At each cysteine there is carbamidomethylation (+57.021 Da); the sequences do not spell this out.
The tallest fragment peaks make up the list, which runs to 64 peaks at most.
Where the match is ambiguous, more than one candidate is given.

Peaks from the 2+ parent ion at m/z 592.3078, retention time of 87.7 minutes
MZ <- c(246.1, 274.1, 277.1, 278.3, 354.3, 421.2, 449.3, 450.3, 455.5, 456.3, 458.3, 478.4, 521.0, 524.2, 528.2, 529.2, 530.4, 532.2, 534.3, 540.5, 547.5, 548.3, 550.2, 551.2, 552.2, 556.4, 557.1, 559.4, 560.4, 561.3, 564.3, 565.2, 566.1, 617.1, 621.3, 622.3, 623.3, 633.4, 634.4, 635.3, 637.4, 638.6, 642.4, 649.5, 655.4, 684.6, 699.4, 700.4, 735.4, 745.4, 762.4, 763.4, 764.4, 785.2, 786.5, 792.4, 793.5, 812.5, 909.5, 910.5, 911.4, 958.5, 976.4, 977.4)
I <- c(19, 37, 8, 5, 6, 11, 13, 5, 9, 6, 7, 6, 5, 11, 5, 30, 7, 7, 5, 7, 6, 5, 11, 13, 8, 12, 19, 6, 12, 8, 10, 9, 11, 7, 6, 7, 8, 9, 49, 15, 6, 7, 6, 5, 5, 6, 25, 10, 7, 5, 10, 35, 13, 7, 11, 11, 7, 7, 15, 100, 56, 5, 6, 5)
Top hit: SWFEGQGLAGK[Label:2H(4)] (0.99)
Modified residues: a SILAC label on K11 | Molecular formula: C54H74[2H]4N14O16 | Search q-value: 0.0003 | Protein's organism: Homo sapiens | Measured neutral mass: 1182.601 Da | Order not fixed by the main ion series: S1-W2, G5-Q6, L8-A9, G10-K11
Assignments:
a2	246.1
b2	274.1
b3	421.2
y5	449.3
b4-18	532.2
b4	550.2
y6-17	560.4
y7	634.4
y7 iso1	635.3
b6	735.4
y8-18	745.4
y8	763.4
y8 iso1	764.4
b7	792.4
b7 iso1	793.5
y9	910.5
y9 iso1	911.4
b9-18	958.5
b9	976.4

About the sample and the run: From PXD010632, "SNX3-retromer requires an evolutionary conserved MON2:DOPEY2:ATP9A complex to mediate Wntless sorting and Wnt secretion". Species: Homo sapiens. Recorded for this sample: strain: RPE-1; material: cell lysate; extract: GFP nanotrap immunoprecipitation; silac channels: GFP (light), GFP-SNX3 (medium), GFP-SNX12 (heavy). Digestion was done with trypsin. Tandem mass spectra were obtained on LTQ Orbitrap Velos by means of CID fragmentation. The fragment scans are low resolution (about ±0.5 m/z).